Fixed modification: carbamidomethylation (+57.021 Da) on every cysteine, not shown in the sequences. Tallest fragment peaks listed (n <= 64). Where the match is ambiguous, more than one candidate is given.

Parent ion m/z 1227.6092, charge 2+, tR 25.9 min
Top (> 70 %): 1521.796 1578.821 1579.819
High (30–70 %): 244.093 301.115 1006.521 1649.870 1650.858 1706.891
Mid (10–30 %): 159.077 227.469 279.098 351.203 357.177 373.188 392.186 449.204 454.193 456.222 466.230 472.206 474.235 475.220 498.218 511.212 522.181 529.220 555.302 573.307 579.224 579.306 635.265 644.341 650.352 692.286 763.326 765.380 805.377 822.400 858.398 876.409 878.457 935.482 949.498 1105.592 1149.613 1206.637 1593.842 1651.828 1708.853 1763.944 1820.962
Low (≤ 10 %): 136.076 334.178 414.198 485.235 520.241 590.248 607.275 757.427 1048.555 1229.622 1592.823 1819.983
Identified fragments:
mz,ion
650.352,y6
949.498,y9 +LDA
1206.637,y12 +SVA
1578.821,y15 +PFQ
1649.870,y16 +A
1706.891,y17 +G
1819.983,y18 +L
244.093,b3 +GGE
357.177,b4 +I
472.206,b5 +D
635.265,b6 +Y
805.377,b8 +LG
876.409,b9 +A
520.241,y5-NH3
454.193,b5-H2O
858.398,b9-H2O
607.275,a6
334.178,YLG internal
373.188,PFQ internal
392.186,IDY internal
449.204,DYLG internal
136.076,Y immonium
1579.819,y15 isotope
Top hit: GGEIDYLGAPFQSVALDAIDGFKA
Match confidence: probable, 90%
Elemental formula: C112H168N26O36; Share of listed intensity explained: 45%; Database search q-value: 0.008; Measured neutral mass: 2453.204 Da; Specificity: one end was not made by the enzyme; Order not shown by the fragments: G1-E3, P10-Q12, S13-A15, L16-A18, I19-A24

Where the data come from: The peptides result from digestion with trypsin. Instrument = Q Exactive HF; fragmentation = HCD.